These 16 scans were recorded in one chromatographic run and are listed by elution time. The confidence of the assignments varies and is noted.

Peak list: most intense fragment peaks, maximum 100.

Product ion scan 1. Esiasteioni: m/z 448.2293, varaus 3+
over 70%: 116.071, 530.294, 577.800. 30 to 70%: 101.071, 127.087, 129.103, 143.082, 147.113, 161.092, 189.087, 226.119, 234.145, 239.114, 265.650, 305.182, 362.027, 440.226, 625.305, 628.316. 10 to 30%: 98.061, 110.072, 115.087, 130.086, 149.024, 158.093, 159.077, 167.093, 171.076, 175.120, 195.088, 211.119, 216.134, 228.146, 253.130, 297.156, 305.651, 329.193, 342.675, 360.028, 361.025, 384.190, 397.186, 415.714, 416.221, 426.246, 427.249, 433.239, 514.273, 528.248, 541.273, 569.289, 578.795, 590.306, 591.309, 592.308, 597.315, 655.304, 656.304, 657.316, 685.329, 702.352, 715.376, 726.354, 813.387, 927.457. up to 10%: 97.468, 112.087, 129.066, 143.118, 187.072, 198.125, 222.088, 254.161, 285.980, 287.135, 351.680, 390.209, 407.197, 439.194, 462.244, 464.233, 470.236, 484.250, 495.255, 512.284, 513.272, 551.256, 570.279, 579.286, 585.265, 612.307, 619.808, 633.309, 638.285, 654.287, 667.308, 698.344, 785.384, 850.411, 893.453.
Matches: not identified

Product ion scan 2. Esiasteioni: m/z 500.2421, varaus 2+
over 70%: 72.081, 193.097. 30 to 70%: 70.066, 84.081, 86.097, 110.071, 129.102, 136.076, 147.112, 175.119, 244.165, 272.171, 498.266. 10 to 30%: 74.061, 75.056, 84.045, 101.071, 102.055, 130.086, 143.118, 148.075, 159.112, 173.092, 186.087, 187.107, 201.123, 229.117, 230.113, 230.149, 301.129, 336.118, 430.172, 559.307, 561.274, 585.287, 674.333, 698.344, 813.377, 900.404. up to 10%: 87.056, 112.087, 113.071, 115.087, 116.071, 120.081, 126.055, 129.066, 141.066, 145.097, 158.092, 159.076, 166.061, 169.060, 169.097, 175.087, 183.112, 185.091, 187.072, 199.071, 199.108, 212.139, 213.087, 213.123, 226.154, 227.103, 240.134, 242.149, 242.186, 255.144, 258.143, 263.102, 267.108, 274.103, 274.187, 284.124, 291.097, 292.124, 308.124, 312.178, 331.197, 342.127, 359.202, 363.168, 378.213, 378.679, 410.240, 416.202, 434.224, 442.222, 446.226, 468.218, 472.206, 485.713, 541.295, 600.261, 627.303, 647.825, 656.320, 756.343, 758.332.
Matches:
1. KEDEEPPR (favoured, 65%)
Annotation:
70.066 → imm P
84.045 → imm E-H2O
84.081 → imm K-NH3
102.055 → imm E
112.087 → imm R-NH3
158.092 → y1-NH3
175.119 → y1
230.149 → a2
240.134 → b2-H2O
255.144 → y2-NH3
258.143 → b2
272.171 → y2
498.266 → y4
627.303 → y5

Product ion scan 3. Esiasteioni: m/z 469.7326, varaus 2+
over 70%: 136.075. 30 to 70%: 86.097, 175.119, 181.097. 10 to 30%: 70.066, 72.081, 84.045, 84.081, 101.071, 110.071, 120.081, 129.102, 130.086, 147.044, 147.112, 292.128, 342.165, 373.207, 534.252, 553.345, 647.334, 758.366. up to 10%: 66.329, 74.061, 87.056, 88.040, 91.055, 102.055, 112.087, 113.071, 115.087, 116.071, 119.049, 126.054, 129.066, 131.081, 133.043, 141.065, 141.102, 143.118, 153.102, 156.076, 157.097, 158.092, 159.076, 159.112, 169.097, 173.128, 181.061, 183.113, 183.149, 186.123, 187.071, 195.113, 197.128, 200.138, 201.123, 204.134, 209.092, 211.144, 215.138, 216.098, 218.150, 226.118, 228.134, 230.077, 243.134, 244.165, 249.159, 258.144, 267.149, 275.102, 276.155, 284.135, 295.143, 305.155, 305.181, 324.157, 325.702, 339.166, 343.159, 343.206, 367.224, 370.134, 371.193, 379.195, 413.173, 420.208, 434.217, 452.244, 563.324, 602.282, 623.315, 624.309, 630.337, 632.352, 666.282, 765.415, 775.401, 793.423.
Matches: no confident match

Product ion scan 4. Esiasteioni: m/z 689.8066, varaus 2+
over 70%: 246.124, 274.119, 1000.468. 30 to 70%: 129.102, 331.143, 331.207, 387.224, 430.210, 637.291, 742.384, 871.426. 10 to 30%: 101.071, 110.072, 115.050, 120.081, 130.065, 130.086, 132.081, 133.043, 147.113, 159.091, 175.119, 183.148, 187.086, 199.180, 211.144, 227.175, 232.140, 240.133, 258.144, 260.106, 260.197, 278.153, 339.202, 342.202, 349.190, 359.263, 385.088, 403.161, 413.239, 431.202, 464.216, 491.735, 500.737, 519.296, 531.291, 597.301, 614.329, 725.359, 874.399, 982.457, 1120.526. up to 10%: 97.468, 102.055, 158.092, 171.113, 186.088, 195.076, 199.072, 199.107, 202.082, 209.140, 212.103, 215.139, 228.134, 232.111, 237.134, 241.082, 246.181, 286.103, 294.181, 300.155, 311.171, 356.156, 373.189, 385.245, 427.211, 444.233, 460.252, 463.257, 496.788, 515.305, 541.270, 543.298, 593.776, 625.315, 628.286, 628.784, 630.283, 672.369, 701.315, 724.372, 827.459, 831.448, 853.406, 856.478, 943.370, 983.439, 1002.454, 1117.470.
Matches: unassigned

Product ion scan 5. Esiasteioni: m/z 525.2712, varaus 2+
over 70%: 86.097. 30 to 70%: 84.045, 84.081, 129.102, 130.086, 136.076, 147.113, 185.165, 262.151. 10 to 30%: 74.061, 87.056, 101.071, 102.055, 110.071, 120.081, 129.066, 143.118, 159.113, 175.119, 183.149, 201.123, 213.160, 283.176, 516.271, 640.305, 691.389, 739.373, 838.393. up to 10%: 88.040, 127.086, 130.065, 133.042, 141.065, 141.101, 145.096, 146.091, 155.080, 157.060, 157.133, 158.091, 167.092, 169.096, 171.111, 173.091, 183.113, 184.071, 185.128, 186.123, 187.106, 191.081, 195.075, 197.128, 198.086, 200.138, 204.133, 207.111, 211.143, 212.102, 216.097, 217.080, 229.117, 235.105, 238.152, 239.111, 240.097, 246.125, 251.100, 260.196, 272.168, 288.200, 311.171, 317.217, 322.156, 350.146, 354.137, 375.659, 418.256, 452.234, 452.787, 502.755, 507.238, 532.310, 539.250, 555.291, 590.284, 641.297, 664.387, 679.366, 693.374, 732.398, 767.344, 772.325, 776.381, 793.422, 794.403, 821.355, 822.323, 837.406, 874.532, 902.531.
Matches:
1. QQNFNTGIK (probable, 85%)
Annotation:
74.061 → imm T
84.045 → imm Q-NH3
84.081 → imm K-NH3
86.097 → imm L/I
87.056 → imm N
101.071 → a1
120.081 → imm F
129.102 → y1-H2O
130.086 → y1-NH3
147.113 → y1
201.123 → y4-NH3 2+
239.111 → b2-H2O
240.097 → b2-NH3
260.196 → y2
317.217 → y3
354.137 → b3-NH3
452.234 → y8-H2O 2+
516.271 → p-H2O 2+
532.310 → y5
679.366 → y6
772.325 → b7-H2O
776.381 → y7-NH3
793.422 → y7

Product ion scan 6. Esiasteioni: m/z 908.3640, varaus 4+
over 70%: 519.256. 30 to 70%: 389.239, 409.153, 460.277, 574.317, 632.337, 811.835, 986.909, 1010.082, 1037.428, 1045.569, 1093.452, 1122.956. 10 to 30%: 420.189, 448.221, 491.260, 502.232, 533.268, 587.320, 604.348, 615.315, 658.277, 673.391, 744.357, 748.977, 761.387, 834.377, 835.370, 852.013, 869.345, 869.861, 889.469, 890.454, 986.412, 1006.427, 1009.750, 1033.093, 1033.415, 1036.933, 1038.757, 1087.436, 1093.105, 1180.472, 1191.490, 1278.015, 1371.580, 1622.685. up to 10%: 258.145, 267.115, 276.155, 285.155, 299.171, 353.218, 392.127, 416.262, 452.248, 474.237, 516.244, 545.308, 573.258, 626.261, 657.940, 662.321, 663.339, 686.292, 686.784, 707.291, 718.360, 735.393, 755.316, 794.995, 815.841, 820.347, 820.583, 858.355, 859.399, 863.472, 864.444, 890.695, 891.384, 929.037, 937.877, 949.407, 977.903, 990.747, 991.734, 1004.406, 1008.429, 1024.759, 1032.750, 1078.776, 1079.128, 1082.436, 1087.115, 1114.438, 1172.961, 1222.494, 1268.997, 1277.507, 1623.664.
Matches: no reliable match

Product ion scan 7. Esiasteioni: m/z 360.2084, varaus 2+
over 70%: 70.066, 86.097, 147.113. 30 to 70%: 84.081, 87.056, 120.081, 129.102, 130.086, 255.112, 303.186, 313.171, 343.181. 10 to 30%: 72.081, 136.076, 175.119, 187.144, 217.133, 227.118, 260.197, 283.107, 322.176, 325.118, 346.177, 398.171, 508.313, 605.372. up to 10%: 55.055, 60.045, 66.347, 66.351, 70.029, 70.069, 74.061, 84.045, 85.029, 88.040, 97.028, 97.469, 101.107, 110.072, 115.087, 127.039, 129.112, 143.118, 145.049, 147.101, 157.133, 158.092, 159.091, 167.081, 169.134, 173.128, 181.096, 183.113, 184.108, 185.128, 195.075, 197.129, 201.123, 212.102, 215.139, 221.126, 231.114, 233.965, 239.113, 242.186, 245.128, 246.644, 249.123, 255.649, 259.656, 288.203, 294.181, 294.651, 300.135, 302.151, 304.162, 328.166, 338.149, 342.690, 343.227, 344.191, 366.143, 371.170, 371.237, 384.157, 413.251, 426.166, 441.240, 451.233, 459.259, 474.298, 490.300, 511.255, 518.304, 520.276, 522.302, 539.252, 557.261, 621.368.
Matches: none found

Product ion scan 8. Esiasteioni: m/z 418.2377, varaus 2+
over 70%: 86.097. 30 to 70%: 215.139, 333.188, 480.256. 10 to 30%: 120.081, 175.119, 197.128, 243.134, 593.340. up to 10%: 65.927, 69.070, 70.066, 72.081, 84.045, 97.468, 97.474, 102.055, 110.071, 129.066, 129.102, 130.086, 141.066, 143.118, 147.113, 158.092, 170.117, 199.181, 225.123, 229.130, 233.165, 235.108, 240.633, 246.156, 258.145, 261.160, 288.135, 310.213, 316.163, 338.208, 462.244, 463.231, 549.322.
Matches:
1. ELIFSAR (probable, 85%)
Annotation:
84.045 → imm E-H2O
86.097 → imm L/I
102.055 → a1
120.081 → imm F
158.092 → y1-NH3
175.119 → y1
215.139 → a2
225.123 → b2-H2O
229.130 → y2-NH3
233.165 → int. IF-CO
235.108 → int. FS
240.633 → y4 2+
243.134 → b2
246.156 → y2
261.160 → int. IF
316.163 → y3-NH3
333.188 → y3
338.208 → b3-H2O
462.244 → y4-H2O
463.231 → y4-NH3
480.256 → y4
593.340 → y5

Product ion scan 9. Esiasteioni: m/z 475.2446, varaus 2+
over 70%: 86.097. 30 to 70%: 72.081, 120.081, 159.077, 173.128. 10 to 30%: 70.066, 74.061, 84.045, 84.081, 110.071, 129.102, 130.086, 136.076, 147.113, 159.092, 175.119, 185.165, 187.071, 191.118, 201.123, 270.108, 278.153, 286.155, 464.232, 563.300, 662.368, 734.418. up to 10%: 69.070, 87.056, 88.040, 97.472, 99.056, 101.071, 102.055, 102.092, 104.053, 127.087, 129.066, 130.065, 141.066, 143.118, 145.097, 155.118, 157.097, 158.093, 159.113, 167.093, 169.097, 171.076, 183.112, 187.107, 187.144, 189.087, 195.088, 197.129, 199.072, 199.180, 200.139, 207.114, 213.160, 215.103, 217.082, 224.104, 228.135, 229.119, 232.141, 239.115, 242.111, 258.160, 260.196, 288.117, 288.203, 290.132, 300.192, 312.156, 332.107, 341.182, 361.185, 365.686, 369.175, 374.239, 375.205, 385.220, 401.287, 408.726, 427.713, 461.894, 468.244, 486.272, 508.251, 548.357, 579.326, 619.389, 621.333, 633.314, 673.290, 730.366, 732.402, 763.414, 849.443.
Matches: not identified

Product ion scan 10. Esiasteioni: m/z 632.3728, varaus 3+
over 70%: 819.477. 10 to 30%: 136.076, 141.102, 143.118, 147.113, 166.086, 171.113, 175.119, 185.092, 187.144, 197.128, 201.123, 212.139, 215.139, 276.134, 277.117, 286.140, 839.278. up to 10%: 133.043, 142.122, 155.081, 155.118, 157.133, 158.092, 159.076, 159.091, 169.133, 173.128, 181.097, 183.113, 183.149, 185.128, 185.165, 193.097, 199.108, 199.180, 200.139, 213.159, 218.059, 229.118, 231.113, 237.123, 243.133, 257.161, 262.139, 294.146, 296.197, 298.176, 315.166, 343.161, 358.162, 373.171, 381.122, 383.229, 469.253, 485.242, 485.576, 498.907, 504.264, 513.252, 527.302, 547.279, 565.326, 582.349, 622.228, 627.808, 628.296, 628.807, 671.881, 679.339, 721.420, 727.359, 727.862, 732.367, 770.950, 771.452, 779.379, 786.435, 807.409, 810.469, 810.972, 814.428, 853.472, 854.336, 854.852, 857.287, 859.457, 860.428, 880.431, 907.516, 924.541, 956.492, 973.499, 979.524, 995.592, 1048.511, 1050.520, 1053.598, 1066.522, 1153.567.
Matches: none found

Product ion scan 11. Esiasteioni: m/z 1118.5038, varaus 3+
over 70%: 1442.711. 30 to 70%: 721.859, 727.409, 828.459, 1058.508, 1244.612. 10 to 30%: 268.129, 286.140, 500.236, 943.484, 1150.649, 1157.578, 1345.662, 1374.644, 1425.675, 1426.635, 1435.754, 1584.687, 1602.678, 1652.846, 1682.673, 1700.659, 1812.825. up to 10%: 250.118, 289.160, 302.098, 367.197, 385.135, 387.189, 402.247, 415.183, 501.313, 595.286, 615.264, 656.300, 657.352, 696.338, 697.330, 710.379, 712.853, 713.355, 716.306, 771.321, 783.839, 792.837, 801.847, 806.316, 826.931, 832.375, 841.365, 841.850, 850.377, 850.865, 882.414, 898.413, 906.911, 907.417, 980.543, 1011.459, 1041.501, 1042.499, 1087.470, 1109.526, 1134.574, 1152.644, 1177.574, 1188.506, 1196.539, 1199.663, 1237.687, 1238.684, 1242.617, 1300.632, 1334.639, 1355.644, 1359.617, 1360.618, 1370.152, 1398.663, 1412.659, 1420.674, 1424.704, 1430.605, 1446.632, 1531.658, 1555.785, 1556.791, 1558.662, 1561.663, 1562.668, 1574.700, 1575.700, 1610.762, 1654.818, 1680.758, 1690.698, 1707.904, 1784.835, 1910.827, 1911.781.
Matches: no confident match

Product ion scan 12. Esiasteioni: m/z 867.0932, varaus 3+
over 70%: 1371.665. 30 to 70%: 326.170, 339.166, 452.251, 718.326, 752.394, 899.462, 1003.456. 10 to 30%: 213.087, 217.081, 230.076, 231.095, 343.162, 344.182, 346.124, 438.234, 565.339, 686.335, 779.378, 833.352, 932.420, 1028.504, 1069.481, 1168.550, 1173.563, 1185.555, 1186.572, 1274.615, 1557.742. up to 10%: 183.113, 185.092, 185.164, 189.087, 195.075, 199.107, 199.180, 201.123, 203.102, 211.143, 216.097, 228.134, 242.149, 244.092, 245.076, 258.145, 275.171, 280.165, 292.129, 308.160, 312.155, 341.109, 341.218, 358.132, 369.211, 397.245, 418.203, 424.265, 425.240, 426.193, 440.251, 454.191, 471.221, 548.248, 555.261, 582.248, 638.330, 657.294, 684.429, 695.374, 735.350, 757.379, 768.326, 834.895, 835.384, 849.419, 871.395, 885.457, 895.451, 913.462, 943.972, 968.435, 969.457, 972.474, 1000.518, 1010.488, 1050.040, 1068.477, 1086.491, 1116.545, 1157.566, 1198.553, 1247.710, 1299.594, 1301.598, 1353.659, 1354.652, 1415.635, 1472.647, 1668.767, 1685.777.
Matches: unassigned

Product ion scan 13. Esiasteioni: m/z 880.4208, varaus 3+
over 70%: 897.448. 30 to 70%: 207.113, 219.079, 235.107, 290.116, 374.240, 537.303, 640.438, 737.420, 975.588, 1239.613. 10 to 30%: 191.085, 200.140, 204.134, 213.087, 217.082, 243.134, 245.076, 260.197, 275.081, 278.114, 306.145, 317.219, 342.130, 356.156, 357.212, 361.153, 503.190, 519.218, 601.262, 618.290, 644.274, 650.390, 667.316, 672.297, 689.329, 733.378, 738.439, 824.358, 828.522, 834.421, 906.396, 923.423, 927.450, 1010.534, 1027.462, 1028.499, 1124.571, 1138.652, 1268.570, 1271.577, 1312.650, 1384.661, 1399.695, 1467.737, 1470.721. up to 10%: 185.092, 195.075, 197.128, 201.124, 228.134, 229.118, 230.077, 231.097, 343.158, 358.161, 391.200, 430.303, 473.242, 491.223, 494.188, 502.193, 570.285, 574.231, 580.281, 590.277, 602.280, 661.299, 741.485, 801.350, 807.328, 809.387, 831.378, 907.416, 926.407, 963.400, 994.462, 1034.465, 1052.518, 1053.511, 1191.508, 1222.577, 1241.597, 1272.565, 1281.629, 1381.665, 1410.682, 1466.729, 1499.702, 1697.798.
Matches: no reliable match
Seems to contain ions of: SMAASGNLGHTPFLDEL (2+, m/z 880.42): b2 219.079, b3 290.116, b4 361.153, y6 733.378, y7 834.421, b11 1027.462, y9 1028.499, b13 1271.577, y12 1312.650, b14 1384.661, y14 1470.721, b15 1499.702

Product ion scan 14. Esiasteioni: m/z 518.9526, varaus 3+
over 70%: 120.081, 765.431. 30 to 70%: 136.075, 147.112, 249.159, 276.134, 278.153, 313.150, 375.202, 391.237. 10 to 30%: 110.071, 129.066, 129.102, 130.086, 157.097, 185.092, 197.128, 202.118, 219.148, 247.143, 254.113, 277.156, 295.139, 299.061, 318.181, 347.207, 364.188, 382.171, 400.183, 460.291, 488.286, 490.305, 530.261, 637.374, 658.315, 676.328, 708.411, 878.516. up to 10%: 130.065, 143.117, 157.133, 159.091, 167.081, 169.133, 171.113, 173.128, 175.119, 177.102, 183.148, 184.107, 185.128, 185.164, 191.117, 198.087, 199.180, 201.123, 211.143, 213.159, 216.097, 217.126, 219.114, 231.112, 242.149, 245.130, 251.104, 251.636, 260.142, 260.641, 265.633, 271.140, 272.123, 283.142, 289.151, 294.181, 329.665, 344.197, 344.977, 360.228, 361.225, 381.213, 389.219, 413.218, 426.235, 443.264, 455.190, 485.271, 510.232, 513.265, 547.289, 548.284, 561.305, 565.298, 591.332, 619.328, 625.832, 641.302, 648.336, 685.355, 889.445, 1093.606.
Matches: none found

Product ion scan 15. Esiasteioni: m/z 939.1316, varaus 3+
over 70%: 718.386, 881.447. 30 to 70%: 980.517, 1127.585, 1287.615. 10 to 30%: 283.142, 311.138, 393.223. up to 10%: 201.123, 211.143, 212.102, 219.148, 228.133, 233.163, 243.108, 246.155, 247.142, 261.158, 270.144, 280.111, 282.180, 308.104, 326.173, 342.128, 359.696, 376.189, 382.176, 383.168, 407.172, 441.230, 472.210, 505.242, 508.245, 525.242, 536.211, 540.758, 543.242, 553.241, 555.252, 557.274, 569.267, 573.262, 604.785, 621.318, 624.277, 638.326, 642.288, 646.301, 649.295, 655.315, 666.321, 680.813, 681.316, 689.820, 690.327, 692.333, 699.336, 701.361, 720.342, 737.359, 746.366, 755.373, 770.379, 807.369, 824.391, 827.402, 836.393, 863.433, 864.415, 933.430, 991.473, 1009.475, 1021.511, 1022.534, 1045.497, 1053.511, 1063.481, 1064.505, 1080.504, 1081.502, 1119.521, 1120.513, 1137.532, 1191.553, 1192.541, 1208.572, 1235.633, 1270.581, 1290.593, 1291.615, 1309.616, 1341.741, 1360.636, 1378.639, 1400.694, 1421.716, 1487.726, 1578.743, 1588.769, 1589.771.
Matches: unknown

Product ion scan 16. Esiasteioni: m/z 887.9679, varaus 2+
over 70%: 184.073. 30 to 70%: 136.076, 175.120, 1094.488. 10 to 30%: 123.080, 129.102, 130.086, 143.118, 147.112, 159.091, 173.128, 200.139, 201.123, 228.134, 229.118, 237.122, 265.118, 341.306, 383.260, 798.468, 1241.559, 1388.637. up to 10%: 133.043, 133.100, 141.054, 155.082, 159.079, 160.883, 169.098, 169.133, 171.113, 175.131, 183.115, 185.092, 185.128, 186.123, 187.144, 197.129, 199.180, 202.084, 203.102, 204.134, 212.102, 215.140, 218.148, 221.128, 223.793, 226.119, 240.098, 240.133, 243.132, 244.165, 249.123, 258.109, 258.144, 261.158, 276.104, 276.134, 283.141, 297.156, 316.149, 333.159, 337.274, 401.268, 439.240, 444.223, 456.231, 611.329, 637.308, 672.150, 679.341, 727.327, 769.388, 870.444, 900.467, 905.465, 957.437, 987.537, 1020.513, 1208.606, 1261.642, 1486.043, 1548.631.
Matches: no reliable match

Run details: The sample comes from Mus musculus. Protease used: trypsin. Spectra were acquired by HCD fragmentation; the instrument was Q Exactive Plus.